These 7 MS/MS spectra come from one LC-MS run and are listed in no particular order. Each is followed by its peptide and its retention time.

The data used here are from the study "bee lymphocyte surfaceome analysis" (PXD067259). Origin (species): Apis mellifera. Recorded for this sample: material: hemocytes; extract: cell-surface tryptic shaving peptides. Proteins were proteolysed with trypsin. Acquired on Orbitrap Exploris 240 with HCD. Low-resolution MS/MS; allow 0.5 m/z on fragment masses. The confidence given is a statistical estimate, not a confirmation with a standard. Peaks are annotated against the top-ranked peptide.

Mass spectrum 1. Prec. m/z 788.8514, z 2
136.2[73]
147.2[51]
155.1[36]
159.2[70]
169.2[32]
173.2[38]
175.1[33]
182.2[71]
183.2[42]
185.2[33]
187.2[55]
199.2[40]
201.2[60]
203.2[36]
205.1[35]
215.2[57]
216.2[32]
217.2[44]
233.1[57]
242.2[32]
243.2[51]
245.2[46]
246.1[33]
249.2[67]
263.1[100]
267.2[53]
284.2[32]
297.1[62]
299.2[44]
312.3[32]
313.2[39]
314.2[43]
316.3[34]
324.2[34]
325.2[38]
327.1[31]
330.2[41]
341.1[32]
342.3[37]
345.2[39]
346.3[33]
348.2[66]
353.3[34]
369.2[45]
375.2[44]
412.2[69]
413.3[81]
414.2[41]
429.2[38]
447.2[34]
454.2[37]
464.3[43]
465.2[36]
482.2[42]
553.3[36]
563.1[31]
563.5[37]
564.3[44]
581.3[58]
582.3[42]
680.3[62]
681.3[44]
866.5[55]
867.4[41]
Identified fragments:
* 297.1 = y2 +M[Oxidation]M
* 412.2 = y3 +D
* 267.2 = b2 +EH
* 324.2 = b3 +G
* 482.2 = b5 +SA
* 581.3 = b6 +V
* 680.3 = b7 +V
* 866.5 = b9 +GE
Rank 1: EHGSAVVGEVTVDM[Oxidation]M
ID confidence: highly likely, 85%
Other contenders: EHGSAVVGEVTVDMM[Oxidation] (less likely, 10%)
Same sequence; the site is what is uncertain.
Elution time: 26.7 minutes

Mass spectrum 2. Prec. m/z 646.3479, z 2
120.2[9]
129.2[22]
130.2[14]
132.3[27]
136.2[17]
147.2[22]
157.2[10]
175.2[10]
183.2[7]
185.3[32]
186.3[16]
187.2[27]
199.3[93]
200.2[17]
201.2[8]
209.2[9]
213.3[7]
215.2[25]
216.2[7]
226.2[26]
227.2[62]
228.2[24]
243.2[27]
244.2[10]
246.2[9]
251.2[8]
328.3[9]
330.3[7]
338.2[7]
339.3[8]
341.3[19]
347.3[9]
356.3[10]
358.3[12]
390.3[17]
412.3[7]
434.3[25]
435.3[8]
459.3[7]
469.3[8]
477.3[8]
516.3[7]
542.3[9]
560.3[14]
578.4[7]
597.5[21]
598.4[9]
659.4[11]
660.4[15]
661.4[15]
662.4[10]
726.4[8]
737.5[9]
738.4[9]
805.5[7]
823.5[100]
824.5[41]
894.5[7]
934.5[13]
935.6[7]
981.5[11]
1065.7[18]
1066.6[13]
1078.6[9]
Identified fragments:
* 147.2 = y1 +K
* 246.2 = y2 +V
* 347.3 = y3 +T
* 434.3 = y4 +S
* 597.5 = y5 +Y
* 726.4 = y6 +E
* 823.5 = y7 +P
* 412.3 = y7^2+
* 1065.7 = y9 +NQ
* 227.2 = b2 +IL
* 341.3 = b3 +N
* 469.3 = b4 +Q
* 129.2 = y1-H2O
* 330.3 = y3-NH3
* 805.5 = y7-H2O
* 934.5 = y8-NH3
* 209.2 = b2-H2O
* 199.3 = a2
* 136.2 = Y immonium
* 435.3 = y4 M+1
* 598.4 = y5 M+1
* 824.5 = y7 M+1
* 935.6 = y8-NH3 M+1
* 1066.6 = y9 M+1
Rank 1: ILNQPEYSTVK
ID confidence: almost certain, 99%
Elution time: 15.7 minutes

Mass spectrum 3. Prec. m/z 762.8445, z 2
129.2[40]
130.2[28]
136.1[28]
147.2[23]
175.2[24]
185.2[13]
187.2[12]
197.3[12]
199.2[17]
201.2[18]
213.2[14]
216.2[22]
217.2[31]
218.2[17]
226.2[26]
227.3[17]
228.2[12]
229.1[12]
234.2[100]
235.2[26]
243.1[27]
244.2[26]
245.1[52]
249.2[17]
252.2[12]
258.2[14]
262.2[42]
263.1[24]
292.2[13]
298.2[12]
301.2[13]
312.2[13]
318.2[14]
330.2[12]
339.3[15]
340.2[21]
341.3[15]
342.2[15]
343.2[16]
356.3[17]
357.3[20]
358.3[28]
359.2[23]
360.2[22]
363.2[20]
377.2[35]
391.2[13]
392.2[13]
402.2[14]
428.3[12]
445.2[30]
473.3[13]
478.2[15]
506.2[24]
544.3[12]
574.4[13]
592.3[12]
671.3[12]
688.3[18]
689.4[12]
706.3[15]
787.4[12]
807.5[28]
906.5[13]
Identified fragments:
* 235.2 = y2 +DT
* 363.2 = y3 +K
* 478.2 = y4 +D
* 592.3 = y5 +N
* 706.3 = y6 +N
* 807.5 = y7 +T
* 906.5 = y8 +V
* 262.2 = b2 +NF
* 377.2 = b3 +D
* 506.2 = b4 +E
* 217.2 = y2-H2O
* 688.3 = y6-H2O
* 245.1 = b2-NH3
* 234.2 = a2
Rank 1: NFDELVTNNDKDT
ID confidence: almost certain, 99%
Elution time: 21.0 minutes

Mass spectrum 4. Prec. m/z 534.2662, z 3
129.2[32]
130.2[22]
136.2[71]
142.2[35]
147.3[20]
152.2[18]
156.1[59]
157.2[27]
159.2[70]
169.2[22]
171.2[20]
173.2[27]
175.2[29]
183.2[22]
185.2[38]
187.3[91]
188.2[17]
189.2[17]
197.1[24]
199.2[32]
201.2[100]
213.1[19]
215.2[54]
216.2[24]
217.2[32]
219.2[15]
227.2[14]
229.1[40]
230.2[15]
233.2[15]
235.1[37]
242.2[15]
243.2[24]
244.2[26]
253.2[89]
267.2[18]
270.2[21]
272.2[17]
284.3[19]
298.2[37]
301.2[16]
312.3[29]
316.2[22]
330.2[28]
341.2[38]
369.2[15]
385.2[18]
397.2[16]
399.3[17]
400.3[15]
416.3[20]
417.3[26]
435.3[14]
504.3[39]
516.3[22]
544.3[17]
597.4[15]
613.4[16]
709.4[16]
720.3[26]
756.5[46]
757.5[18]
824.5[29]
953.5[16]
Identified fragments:
* 156.1 = y1 +H
* 253.2 = y2 +P
* 416.3 = y3 +Y
* 544.3 = y4 +K
* 756.5 = y6 +PD
* 215.2 = b2 +LT
* 330.2 = b3 +D
* 235.1 = y2-H2O
* 197.1 = b2-H2O
* 187.3 = a2
* 136.2 = Y immonium
* 757.5 = y6 M+1
Rank 1: LTDISVTDPDKYPH
ID confidence: almost certain, 99%
Elution time: 23.5 minutes

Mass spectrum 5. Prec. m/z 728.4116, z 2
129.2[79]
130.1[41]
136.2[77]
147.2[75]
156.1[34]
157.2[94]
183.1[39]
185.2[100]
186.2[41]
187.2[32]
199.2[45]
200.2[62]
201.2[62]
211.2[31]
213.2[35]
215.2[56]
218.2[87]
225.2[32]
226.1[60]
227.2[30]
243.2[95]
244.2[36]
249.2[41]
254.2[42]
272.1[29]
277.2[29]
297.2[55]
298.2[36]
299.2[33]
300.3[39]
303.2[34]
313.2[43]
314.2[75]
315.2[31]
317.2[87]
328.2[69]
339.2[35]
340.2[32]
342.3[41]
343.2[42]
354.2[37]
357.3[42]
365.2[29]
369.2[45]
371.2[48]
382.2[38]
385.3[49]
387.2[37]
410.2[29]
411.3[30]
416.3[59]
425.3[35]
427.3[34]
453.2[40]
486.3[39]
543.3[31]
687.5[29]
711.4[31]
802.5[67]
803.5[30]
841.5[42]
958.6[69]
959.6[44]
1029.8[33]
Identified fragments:
* 147.2 = y1 +K
* 218.2 = y2 +A
* 317.2 = y3 +V
* 416.3 = y4 +V
* 687.5 = y7 +ASL
* 802.5 = y8 +D
* 958.6 = y10 +GV
* 1029.8 = y11 +A
* 185.2 = b2 +IA
* 313.2 = b3 +Q
* 427.3 = b4 +N
* 129.2 = y1-H2O
* 200.2 = y2-H2O
* 410.2 = b4-NH3
* 157.2 = a2
* 803.5 = y8 M+1
* 959.6 = y10 M+1
Rank 1: IAQNAGVDASLVVAK
ID confidence: almost certain, 99%
Elution time: 24.5 minutes

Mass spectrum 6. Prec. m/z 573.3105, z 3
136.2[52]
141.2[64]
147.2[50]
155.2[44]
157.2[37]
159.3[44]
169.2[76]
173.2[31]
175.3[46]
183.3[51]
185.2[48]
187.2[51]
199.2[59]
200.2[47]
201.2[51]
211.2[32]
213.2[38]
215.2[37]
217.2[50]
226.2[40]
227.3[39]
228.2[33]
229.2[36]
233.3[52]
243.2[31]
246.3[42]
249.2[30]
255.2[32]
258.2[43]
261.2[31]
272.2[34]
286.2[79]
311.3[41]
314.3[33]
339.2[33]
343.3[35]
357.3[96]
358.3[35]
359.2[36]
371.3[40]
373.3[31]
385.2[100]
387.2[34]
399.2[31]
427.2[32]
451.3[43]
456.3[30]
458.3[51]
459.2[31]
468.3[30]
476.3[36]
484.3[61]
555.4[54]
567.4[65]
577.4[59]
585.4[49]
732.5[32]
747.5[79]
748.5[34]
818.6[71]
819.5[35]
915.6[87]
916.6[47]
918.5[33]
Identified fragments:
* 147.2 = y1 +K
* 246.3 = y2 +V
* 476.3 = y4 +TE
* 577.4 = y5 +T
* 747.5 = y7 +GL
* 818.6 = y8 +A
* 915.6 = y9 +P
* 458.3 = y9^2+
* 155.2 = b2 +PG
* 286.2 = b3 +M
* 385.2 = b4 +V
* 484.3 = b5 +V
* 585.4 = b6 +T
* 732.5 = b7 +F
* 258.2 = a3
* 748.5 = y7 M+1
* 819.5 = y8 M+1
* 916.6 = y9 M+1
Rank 1: PGMVVTFAPAGLTTEVK
ID confidence: almost certain, 99%
Elution time: 45.1 minutes

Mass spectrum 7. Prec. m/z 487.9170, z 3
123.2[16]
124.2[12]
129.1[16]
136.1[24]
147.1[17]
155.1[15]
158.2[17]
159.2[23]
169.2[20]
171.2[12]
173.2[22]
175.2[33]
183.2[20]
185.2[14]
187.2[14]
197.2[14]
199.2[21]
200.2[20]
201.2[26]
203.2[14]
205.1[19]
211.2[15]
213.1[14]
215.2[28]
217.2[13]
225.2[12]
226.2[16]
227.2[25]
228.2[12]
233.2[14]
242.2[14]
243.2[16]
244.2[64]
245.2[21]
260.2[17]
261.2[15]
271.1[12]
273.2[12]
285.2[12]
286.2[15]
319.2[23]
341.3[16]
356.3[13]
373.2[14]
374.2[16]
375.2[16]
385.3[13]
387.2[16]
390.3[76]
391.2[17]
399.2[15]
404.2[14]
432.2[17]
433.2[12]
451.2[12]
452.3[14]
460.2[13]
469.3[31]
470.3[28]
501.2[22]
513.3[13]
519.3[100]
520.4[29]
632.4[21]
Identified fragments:
* 175.2 = y1 +R
* 390.3 = y4 +GTG
* 519.3 = y5 +E
* 632.4 = y6 +I
* 205.1 = b2 +GM[Oxidation]
* 319.2 = b3 +N
* 432.2 = b4 +I
* 215.2 = y2-NH3
* 501.2 = y5-H2O
* 373.2 = y7^2+ or y4-NH3
* 391.2 = y4 M+1
* 520.4 = y5 M+1
Rank 1: GM[Oxidation]NILGDLIEGTGR
ID confidence: almost certain, 99%
Elution time: 45.6 minutes